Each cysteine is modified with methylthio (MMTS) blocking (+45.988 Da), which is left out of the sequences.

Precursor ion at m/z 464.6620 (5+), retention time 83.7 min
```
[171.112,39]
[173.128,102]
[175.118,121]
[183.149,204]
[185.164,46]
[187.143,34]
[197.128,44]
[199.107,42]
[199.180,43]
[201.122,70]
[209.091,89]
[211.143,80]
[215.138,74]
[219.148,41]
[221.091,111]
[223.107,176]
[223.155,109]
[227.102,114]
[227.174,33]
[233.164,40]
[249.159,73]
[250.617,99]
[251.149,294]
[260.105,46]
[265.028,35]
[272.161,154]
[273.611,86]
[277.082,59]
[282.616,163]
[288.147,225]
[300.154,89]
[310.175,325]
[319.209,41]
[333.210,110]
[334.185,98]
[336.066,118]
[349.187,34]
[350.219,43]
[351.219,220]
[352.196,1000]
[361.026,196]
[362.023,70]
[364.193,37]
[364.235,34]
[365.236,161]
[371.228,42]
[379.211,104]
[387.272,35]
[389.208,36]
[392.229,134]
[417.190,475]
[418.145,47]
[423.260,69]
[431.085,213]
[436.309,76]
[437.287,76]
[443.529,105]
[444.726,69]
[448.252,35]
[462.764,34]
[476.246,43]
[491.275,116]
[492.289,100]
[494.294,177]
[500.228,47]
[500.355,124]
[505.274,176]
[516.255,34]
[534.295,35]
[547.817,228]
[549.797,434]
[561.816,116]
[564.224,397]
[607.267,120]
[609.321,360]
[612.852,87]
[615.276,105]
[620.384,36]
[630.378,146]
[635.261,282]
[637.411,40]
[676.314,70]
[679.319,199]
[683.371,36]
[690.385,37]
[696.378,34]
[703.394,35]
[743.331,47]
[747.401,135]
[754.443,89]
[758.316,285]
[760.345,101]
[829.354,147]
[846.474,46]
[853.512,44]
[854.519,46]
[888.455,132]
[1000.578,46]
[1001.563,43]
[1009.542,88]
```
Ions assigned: 389.208 y3 +NQK, 760.345 y6 +QNE, 888.455 y7 +K, 444.726 y7^2, 549.797 y9^2 +PL, 171.112 b2 +GI, 379.211 b4 +AH, 492.289 b5 +I, 620.384 b6 +K, 846.474 b8 +PE, 1009.542 b9 +Y, 505.274 b9^2, 561.816 b10^2 +I, 615.276 y5-NH3, 743.331 y6-NH3, 350.219 b7-H2O^2
Peptide candidates:
#1 GIAHIKPEYIVPLKQNENQK (90%)
Mods: none
Theoretical neutral mass: 2318.2747 Da
Precursor mass error: -0.5 ppm
Explained intensity: 14%
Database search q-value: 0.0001

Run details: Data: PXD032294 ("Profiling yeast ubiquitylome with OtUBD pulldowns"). Sample origin: Saccharomyces cerevisiae. Experimental condition: material: whole cell lysate, affinity pulldown eluate; medium: YPD; time: mid-exponential phase. The proteins were cleaved with trypsin. The instrument was Q Exactive.